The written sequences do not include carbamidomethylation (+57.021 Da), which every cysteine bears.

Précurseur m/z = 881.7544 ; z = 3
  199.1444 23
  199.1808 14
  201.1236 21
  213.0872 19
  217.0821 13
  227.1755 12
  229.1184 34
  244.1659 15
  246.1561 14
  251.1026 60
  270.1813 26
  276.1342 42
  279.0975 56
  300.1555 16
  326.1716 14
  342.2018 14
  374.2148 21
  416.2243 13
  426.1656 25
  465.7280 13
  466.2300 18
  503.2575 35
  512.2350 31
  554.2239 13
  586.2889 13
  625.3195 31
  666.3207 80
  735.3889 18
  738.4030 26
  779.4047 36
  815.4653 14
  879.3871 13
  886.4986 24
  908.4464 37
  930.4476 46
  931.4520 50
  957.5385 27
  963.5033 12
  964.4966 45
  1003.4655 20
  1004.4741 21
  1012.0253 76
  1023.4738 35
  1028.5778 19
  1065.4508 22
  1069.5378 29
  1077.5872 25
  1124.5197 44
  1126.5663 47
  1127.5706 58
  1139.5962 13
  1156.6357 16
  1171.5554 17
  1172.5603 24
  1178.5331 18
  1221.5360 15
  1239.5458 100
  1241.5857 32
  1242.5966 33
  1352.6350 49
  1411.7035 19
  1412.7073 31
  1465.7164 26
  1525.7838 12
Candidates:
1) DYFQPDIGEILIDTDEIYEQAR (confidence 0.99)
Modifications: none
Molecular formula: C118H175N27O42
Monoisotopic mass: 2642.2388 Da
Error: +1.0 ppm
Intensity explained: 44%
Bond coverage: 16 of 21
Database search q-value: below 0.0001
Source protein: Ribonuclease E (cafA2, Q0K8K8)
Residues whose order the peaks leave open: D1-Y2, P5-I7, G8-E9, A21-R22
What each peak is: 246.16 [y2], 251.10 [a2], 279.10 [b2], 300.16 [int(IGE)], 326.17 [int(PDI)], 342.20 [int(LID)], 374.21 [y3], 426.17 [b3], 503.26 [y4], 512.24 [y8^2+], 554.22 [b4], 625.32 [int(PDIGEI)], 666.32 [y5], 779.40 [y6], 879.39 [b7], 908.45 [y7], 1023.47 [y8], 1065.45 [b9], 1124.52 [y9], 1178.53 [b10], 1221.54 [y10-H2O], 1239.55 [y10], 1352.64 [y11], 1465.72 [y12]

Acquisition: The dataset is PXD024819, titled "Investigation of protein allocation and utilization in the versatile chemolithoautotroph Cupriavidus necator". Organism(s): Cupriavidus necator H16. The sample: strain: H16 (DSM 428); genome: GCA_000009285.2; material: whole cells; setting: chemostat steady state; medium: minimal medium, ammonium limitation (fructose carbon source); dilution rate: 0.25 per hour. The peptides come from proteins digested with trypsin. Mass spectrometer: Q Exactive HF. Fragmentation method: HCD.